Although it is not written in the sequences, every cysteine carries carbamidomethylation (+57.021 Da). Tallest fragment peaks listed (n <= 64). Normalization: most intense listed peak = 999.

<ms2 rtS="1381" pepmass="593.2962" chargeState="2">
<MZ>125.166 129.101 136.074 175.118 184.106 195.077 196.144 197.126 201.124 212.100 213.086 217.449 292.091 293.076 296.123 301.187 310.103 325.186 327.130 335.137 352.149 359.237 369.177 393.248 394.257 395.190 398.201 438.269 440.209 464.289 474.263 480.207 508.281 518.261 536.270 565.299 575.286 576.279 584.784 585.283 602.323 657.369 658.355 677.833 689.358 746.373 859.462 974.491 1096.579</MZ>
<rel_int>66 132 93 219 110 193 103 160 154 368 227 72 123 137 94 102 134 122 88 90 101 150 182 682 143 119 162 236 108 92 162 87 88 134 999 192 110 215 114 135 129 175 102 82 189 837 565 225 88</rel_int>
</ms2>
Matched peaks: 175.118 = y1 +R; 359.237 = y3 +LA; 474.263 = y4 +D; 602.323 = y5 +Q; 689.358 = y6 +S; 746.373 = y7 +G; 859.462 = y8 +L; 974.491 = y9 +D; 536.270 = y10++ +P; 212.100 = b2 +NP; 327.130 = b3 +D; 440.209 = b4 +L; 195.077 = b2-NH3; 310.103 = b3-NH3; 480.207 = b5-NH3; 184.106 = a2; 584.784 = precursor-NH3++; 213.086 = int PD; 585.283 = precursor-NH3++ 13C
Match: NPDLGSQDLAR, probability 0.99
Modifications: none
Calculated mass: 1184.5786 Da
Intensity explained: 54%
Cleavages seen: 9 of 10
Protein match: ASD2 domain-containing protein (B0353.1, A8WFH0)
Protein positions: 248-258
Neutral mass: 1184.578 Da
Order not fixed by the main ion series: L9-A10

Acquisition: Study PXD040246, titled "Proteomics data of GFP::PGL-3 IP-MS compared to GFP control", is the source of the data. The sample originates from Caenorhabditis elegans. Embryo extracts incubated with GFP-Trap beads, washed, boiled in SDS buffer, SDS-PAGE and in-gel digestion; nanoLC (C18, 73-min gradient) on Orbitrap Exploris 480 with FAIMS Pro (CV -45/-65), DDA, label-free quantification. The sample: material: embryos; treatment: heat stress (26 °C); extract: GFP-Trap immunoprecipitation. Proteins were proteolysed with trypsin. The instrument in this experiment was Orbitrap Exploris 480; ions were fragmented by HCD.